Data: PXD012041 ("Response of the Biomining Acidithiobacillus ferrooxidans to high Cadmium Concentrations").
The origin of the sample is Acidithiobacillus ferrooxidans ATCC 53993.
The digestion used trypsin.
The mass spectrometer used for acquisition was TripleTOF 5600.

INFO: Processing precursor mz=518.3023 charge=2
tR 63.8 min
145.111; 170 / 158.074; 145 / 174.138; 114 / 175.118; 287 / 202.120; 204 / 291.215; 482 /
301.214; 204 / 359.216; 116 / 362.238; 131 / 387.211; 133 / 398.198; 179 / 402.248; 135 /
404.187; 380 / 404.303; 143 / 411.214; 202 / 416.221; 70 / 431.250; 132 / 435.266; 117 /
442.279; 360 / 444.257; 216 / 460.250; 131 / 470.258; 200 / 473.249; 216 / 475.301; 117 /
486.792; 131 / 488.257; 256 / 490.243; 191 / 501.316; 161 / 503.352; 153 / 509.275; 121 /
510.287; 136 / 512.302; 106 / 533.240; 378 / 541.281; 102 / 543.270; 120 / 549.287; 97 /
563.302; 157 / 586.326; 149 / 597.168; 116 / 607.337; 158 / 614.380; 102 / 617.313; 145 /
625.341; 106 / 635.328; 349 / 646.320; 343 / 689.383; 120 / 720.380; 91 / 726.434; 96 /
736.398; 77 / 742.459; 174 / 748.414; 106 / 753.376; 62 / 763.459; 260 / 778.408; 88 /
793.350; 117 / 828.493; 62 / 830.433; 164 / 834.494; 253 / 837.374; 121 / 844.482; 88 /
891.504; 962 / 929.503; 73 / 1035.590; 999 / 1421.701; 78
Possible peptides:
* (+144.10)-GAGGTFILR | almost certain, 99%
Elemental formula: C44[13C]3H78N13[15N]O12
Monoisotopic mass: 1034.5995 Da
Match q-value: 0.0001
Source protein: Glutamate--tRNA ligase 2 (gltX2, B5EL11)
Residues: 39-47
Species: Acidithiobacillus ferrooxidans
Precursor neutral mass: 1034.590 Da
Order not shown by the fragments: none
Fragment annotation:
145.111; 170 <intact tag> / 158.074; 145 <unknown> / 174.138; 114 <a1> / 175.118; 287 <y1> / 202.120; 204 <unknown> / 291.215; 482 <unknown> /
301.214; 204 <unknown> / 359.216; 116 <a4> / 362.238; 131 <unknown> / 387.211; 133 <b4> / 398.198; 179 <unknown> / 402.248; 135 <unknown> /
404.187; 380 <unknown> / 404.303; 143 <unknown> / 411.214; 202 <unknown> / 416.221; 70 <unknown> / 431.250; 132 <unknown> / 435.266; 117 <unknown> /
442.279; 360 <unknown> / 444.257; 216 <unknown> / 460.250; 131 <unknown> / 470.258; 200 <unknown> / 473.249; 216 <unknown> / 475.301; 117 <unknown> /
486.792; 131 <unknown> / 488.257; 256 <b5> / 490.243; 191 <unknown> / 501.316; 161 <unknown> / 503.352; 153 <unknown> / 509.275; 121 <unknown> /
510.287; 136 <unknown> / 512.302; 106 <unknown> / 533.240; 378 <unknown> / 541.281; 102 <unknown> / 543.270; 120 <unknown> / 549.287; 97 <unknown> /
563.302; 157 <unknown> / 586.326; 149 <unknown> / 597.168; 116 <unknown> / 607.337; 158 <a6> / 614.380; 102 <unknown> / 617.313; 145 <b6-H2O> /
625.341; 106 <unknown> / 635.328; 349 <b6> / 646.320; 343 <unknown> / 689.383; 120 <unknown> / 720.380; 91 <unknown> / 726.434; 96 <unknown> /
736.398; 77 <unknown> / 742.459; 174 <unknown> / 748.414; 106 <b7> / 753.376; 62 <unknown> / 763.459; 260 <y7> / 778.408; 88 <unknown> /
793.350; 117 <unknown> / 828.493; 62 <unknown> / 830.433; 164 <unknown> / 834.494; 253 <y8> / 837.374; 121 <unknown> / 844.482; 88 <unknown> /
891.504; 962 <unknown> / 929.503; 73 <unknown> / 1035.590; 999 <unknown> / 1421.701; 78 <unknown>